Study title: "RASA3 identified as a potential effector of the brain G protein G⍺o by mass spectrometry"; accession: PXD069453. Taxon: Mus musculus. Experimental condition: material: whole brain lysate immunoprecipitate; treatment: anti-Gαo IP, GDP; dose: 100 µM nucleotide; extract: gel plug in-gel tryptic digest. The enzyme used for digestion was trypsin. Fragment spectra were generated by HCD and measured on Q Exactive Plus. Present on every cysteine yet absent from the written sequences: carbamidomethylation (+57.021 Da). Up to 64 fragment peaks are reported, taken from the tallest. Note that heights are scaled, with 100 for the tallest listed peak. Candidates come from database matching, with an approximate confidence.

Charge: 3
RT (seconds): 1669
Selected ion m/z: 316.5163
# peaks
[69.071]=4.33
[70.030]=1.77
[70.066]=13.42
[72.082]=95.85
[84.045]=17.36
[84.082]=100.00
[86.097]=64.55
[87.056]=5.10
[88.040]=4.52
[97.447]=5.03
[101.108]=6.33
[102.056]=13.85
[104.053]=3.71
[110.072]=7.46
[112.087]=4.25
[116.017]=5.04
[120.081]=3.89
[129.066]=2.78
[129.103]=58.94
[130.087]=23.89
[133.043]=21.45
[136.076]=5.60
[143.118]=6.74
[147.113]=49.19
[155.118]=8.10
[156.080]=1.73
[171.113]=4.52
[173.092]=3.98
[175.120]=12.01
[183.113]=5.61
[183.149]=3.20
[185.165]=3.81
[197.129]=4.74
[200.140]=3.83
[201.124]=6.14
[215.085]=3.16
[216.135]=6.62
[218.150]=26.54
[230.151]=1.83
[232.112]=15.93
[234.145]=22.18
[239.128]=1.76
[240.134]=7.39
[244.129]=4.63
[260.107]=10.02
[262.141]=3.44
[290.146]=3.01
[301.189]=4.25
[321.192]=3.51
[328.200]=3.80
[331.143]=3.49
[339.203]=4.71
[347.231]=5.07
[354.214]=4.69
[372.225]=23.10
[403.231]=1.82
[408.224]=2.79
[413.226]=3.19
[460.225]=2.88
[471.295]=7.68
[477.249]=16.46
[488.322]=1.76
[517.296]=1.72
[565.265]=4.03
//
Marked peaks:
147.113	y1
218.150	y2
477.249	y4
239.128	y4(2+)
240.134	y7(3+)
230.151	b2
301.189	b3
372.225	b4
471.295	b5
129.103	y1-H2O
130.087	y1-NH3
200.140	y2-H2O
201.124	y2-NH3
460.225	y4-NH3
354.214	b4-H2O
101.108	a1
244.129	int TAA
331.143	int AVC
72.082	imm. V
84.082	imm. K-NH3
133.043	imm. C(cam)
Likeliest peptide: KTAAVCVAK
Reliability: 99%
Alternative assignments: none
Elemental formula: C40H74N12O12S
Precursor error: +0.1 ppm
Bonds covered: 6 of 8
Measured neutral mass: 946.527 Da